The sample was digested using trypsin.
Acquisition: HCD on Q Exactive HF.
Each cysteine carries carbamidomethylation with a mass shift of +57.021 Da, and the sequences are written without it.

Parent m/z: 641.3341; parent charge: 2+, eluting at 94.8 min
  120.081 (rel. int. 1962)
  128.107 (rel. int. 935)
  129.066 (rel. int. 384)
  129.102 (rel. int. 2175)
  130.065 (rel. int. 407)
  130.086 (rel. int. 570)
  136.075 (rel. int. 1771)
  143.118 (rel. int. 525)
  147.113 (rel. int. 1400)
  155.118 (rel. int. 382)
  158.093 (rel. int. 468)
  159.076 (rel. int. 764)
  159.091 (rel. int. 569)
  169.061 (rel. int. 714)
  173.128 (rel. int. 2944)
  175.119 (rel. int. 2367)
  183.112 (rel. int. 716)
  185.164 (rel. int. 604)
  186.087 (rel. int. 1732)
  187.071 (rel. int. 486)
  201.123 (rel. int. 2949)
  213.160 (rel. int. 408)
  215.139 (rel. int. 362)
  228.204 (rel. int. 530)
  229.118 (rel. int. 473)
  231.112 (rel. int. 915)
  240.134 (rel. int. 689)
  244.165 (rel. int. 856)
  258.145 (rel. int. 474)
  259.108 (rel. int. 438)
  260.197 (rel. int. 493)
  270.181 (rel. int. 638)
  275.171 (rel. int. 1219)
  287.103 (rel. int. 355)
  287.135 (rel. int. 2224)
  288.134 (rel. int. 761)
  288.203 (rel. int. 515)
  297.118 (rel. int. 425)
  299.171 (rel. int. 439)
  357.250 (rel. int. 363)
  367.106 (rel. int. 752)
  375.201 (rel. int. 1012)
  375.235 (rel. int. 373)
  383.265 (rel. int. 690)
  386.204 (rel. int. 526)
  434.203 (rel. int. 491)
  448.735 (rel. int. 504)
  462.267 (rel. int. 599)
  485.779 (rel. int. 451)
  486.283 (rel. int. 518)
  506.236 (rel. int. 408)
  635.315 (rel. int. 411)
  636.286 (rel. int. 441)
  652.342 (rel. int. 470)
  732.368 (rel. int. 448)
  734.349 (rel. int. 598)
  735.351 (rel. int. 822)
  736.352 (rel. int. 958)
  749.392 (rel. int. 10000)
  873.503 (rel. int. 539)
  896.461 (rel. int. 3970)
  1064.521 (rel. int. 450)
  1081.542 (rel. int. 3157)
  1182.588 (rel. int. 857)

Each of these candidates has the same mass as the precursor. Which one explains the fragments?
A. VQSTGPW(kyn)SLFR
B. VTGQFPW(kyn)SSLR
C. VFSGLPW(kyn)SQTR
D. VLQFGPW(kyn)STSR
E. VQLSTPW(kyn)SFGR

B (VTGQFPW(kyn)SSLR). Tally of matched b and y ions: 2 for A, 14 for B, 2 for C, 3 for D and 2 for E.

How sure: fairly confident, 90%
Peak labels:
120.081	F immonium
158.093	y1-17
159.076	int TG
159.091	W immonium
173.128	a2
175.119	y1
183.112	b2-18
186.087	int GQ
201.123	b2
240.134	b3-18
258.145	b3
287.135	int TGQ
288.134	int PW(kyn)
288.203	y2
375.201	y6^2
375.235	y3
386.204	b4
434.203	int TGQF
448.735	y7^2
462.267	y4
635.315	y5-17
652.342	y5
732.368	y6-17
749.392	y6
896.461	y7
1064.521	y9-17
1081.542	y9
1182.588	y10